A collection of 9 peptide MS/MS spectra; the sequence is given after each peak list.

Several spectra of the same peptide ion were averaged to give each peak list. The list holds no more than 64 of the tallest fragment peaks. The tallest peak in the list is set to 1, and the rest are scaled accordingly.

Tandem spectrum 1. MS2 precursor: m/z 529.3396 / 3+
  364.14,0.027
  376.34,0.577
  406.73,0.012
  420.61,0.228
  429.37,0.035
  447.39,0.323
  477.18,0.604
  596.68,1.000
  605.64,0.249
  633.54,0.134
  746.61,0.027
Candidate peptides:
#1 [TMT6plex]-LAGGAGAILVSAK[TMT6plex] (confidence 0.90)
Ion assignments:
364.14	b7++
376.34	y1
420.61	b8++
429.37	y2-H2O
447.39	y2
477.18	b9++
605.64	b12++
633.54	y4
746.61	y5

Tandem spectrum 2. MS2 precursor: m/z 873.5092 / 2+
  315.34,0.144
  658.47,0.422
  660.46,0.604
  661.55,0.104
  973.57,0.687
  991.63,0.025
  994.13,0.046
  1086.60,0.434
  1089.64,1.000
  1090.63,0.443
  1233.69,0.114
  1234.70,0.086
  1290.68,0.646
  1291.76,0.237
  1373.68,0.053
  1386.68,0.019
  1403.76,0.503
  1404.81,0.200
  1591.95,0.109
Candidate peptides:
#1 [TMT6plex]-LIGFLGGSDGLLAQR (confidence 0.90)
Ion assignments:
315.34	a1
660.46	b4
661.55	b4 M+1
973.57	y10
1086.60	y11
1089.64	b9
1090.63	b9 M+1
1233.69	y12
1234.70	y12 M+1
1290.68	y13
1291.76	y13 M+1
1386.68	y14-NH3
1403.76	y14
1404.81	y14 M+1

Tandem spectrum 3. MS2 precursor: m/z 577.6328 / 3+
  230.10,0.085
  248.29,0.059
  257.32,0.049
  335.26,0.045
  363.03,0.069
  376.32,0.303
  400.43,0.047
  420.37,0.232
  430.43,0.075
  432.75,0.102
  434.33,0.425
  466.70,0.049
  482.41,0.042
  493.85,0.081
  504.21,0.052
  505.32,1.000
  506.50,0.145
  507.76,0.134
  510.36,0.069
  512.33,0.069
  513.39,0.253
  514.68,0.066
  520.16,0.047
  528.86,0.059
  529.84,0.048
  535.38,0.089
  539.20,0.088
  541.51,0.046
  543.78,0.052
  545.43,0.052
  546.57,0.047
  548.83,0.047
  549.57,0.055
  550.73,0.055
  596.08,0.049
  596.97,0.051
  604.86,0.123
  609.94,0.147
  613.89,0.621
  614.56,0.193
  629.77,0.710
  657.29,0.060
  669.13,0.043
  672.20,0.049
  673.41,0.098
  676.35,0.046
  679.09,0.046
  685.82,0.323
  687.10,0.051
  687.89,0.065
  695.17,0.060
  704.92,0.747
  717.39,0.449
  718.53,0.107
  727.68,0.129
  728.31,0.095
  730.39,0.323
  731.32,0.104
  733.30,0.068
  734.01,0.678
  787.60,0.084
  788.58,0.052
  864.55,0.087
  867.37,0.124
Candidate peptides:
#1 [TMT6plex]-C[Carbamidomethyl]DPAGHFFGHK[TMT6plex] (confidence 0.99)
Ion assignments:
376.32	y1
432.75	y5++
434.33	b6++
505.32	b2
506.50	b2 M+1
507.76	b7++
513.39	y2
609.94	b9++
613.89	y9++
673.41	b4
717.39	y4
718.53	y4 M+1
730.39	b5
731.32	b5 M+1
864.55	y5
867.37	b6

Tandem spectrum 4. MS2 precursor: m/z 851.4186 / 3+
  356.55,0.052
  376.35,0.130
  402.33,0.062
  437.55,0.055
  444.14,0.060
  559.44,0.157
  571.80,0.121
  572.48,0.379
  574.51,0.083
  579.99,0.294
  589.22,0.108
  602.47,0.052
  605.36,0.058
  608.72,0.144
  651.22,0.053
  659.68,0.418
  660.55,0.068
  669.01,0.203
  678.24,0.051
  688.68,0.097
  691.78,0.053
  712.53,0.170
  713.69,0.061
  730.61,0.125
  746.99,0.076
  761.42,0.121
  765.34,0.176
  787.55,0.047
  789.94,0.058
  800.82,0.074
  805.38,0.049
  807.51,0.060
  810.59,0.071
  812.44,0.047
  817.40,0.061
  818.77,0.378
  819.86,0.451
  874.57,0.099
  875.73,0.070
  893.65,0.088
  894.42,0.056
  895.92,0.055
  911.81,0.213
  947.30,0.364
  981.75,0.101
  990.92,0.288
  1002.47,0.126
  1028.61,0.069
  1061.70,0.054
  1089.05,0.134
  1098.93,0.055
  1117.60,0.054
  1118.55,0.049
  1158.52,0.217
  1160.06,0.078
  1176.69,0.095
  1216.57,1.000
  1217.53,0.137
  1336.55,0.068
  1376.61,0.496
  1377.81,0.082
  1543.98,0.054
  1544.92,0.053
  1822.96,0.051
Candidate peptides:
#1 [TMT6plex]-GDPDM[Oxidation]LQDVC[Carbamidomethyl]PADYASPVK[TMT6plex] (confidence 0.99)
Ion assignments:
376.35	y1
402.33	b2
559.44	b8++
572.48	y3
579.99	y9-H2O++
589.22	y9++
608.72	b9++
659.68	y4
660.55	y4 M+1
669.01	y10++
688.68	b10++
712.53	y5-H2O
713.69	y5-H2O M+1
730.61	y5
761.42	b5
874.57	b6
875.73	b6 M+1
893.65	y6
911.81	b14++
947.30	b15++
990.92	b16++
1002.47	b7
1061.70	y8-H2O
1089.05	b18++
1117.60	b8
1176.69	y9
1216.57	b9
1217.53	b9 M+1
1336.55	y10
1376.61	b10
1822.96	b14

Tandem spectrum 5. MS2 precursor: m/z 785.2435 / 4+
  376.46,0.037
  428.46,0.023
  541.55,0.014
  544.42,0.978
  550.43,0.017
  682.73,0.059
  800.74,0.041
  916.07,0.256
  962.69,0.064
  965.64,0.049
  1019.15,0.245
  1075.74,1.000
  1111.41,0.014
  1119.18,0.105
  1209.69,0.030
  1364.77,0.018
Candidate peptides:
#1 [TMT6plex]-ALGIDTVPVLVGPVSYLLLSK[TMT6plex]PAK[TMT6plex] (confidence 0.90)
Ion assignments:
376.46	y1
544.42	y3
800.74	b6
916.07	y13++
962.69	b17++
965.64	y14++
1019.15	b18++
1075.74	b19++
1119.18	b20++
1364.77	b12

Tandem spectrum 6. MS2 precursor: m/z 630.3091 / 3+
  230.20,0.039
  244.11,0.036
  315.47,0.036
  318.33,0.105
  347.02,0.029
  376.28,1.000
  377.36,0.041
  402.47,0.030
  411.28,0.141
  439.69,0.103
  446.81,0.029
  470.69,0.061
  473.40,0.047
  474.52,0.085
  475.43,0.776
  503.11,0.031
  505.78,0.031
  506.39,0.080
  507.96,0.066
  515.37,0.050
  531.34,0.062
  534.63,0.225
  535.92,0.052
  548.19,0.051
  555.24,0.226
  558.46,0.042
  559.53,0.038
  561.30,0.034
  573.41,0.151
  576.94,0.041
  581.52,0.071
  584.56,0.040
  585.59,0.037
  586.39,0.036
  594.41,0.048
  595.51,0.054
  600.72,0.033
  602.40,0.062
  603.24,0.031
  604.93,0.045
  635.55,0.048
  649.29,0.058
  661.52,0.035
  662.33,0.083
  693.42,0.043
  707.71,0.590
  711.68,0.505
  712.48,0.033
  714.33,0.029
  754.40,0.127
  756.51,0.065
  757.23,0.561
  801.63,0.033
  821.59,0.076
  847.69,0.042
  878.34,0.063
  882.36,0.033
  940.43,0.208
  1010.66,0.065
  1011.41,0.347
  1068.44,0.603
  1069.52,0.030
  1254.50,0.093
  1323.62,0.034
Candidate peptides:
#1 [TMT6plex]-YDDMWAGWC[Carbamidomethyl]VK[TMT6plex] (confidence 0.99)
Ion assignments:
318.33	y3++
376.28	y1
377.36	y1 M+1
411.28	y4++
439.69	y5++
470.69	b5++
475.43	y2 or y6++
506.39	b6++
534.63	b7++
635.55	y3
707.71	b9++
754.40	b4
757.23	b10++
821.59	y4
878.34	y5
940.43	b5
1011.41	b6
1068.44	b7
1069.52	b7 M+1
1254.50	b8

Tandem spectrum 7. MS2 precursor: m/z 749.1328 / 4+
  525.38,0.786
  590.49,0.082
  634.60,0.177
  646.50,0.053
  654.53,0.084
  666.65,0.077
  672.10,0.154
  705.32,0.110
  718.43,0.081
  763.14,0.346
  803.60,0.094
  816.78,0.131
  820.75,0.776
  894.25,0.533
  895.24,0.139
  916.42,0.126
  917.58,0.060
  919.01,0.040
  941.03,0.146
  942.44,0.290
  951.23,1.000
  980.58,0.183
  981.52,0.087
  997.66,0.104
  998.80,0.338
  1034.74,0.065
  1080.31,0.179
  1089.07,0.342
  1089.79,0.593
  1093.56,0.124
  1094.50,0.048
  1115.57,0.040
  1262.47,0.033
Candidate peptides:
#1 [TMT6plex]-M[Oxidation]VNNIYLNFDAFHGDK[TMT6plex]DHGGVR (confidence 0.90)
Ion assignments:
525.38	y5
590.49	b3 or y14-H2O+++
634.60	y15+++
672.10	y16+++
718.43	y11-H2O++
763.14	y12++
820.75	y13++
894.25	y14++
951.23	y15++
980.58	b6
981.52	b6 M+1
997.66	y7
998.80	b15++ or y16-H2O++
1080.31	y17-H2O++
1089.07	y17++
1093.56	b7
1094.50	b7 M+1

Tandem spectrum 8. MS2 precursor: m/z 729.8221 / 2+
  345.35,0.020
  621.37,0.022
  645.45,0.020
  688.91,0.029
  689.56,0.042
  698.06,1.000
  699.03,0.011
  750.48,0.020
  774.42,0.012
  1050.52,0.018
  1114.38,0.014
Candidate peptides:
#1 [TMT6plex]-DFEENGSM[Oxidation]ER (confidence 0.90)
Ion assignments:
345.35	b1
621.37	b3
750.48	b4

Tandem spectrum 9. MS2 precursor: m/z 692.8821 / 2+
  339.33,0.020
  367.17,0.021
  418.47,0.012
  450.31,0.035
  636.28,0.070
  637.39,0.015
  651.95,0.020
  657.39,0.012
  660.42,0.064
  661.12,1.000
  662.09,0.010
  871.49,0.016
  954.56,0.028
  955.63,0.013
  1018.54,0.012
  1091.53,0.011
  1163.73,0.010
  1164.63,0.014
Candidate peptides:
#1 [TMT6plex]-HM[Oxidation]ADGAALVVR (confidence 0.90)
Ion assignments:
367.17	b1
450.31	b7++

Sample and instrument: The material is from Zea mays. The experiment used CID for fragmentation. Expect fragment mass errors of up to 0.5 m/z.